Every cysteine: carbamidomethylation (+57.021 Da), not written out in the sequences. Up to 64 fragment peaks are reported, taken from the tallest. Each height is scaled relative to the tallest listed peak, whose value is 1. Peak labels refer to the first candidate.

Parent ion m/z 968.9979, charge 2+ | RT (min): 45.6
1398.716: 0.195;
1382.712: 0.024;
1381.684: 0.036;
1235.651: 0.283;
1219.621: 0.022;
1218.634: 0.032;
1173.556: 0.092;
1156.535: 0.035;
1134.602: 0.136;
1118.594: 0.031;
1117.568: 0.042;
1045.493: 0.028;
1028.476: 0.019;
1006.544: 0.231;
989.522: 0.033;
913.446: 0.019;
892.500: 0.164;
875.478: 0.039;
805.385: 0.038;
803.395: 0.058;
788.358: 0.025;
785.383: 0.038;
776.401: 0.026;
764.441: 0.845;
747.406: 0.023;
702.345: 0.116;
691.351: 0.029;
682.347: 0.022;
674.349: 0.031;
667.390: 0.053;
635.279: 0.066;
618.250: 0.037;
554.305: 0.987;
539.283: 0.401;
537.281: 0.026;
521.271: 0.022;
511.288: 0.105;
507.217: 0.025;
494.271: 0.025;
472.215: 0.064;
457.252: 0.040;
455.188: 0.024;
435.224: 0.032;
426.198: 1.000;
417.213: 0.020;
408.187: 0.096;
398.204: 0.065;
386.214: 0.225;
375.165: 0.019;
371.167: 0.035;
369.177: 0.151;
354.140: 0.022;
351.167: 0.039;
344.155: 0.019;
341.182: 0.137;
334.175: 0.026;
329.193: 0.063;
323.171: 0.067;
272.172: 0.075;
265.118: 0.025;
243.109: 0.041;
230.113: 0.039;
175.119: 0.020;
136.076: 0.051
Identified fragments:
  175.119 y1
  272.172 y2
  329.193 y3
  386.214 y4
  457.252 y5
  554.305 y6
  667.390 y7
  764.441 y8
  892.500 y9
  1006.544 y10
  1134.602 y11
  1235.651 y12
  1398.716 y13
  369.177 b4
  426.198 b5
  539.283 b6
  702.345 b7
  803.395 b8
  1045.493 b10
  1173.556 b11
  537.281 y6-NH3
  875.478 y9-NH3
  989.522 y10-NH3
  1117.568 y11-NH3
  1218.634 y12-NH3
  1381.684 y13-NH3
  691.351 y13-NH3 2+
  776.401 y15-NH3 2+
  351.167 b4-H2O
  408.187 b5-H2O
  521.271 b6-H2O
  785.383 b8-H2O
  913.446 b9-H2O
  1028.476 b10-NH3
  1156.535 b11-NH3
  341.182 a4
  398.204 a5
  511.288 a6
  674.349 a7
  230.113 int TQ
  243.109 int QN
  265.118 int YT
  334.175 int GLY
  344.155 int TQN
  371.167 int QNQ
  435.224 int GLYT
  472.215 int TQNQ
  507.217 int YTQN
  136.076 Imm-Y
Possible sequences:
1. [Gln->pyro-Glu]-QGSIGLYTQNQPLPAGGPR (99%)
PTMs: cyclisation to pyroglutamate on the N-terminus
Calculated mass: 1935.9803 Da
Error: +0.5 ppm
Measured neutral mass: 1935.981 Da
Stretches of unproven order: Q1-I4

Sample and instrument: Biological source: Homo sapiens. The protein sample was treated with trypsin for digestion. Frag. method: HCD.